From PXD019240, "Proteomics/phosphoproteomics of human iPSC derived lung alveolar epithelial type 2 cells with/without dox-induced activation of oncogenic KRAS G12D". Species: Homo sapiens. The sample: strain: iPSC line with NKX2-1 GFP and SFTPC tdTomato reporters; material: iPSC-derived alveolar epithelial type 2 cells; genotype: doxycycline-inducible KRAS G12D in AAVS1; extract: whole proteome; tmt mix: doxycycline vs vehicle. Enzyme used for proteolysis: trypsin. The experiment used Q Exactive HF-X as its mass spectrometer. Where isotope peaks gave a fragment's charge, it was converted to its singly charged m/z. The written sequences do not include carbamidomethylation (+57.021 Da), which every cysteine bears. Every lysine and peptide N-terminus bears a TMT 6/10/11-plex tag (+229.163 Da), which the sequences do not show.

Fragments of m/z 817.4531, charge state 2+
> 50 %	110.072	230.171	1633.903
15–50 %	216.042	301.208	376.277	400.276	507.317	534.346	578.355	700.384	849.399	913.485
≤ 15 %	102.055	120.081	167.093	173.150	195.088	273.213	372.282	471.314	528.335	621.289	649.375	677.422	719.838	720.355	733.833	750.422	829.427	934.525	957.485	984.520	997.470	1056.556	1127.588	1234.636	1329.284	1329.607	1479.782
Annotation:
- precursor, 1633.903
- tag ion, 230.171
- b1, 301.208
- y1, 376.277
- b2, 400.276
- y2, 507.317
- y3, 578.355
- b6, 700.384
- b3, 471.314
- a1, 273.213
- y6, 934.525
- b8, 957.485
- a2, 372.282
- b4, 528.335
- y10, 1234.636
- b9, 1056.556
- y4, 677.422
- b10, 1127.588
- imm E, 102.055
- b7, 829.427
Best candidate: AVAGGDEQVAMK (prob. 99%)
Modified residues: only the fixed ones | Elemental formula: C64[13C]8H122N16[15N]2O22S | Calculated mass: 1632.8911 Da | Precursor mass error: +0.3 ppm | Share of listed intensity explained: 60% | Cleavages seen: 10 of 11 | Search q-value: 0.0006 | Protein match: RanBP-type and C3HC4-type zinc finger-containing protein 1 (RBCK1, Q9BYM8) | Position in protein: 18-29 | Organism: Homo sapiens | Order not fixed by the main ion series: G5-D6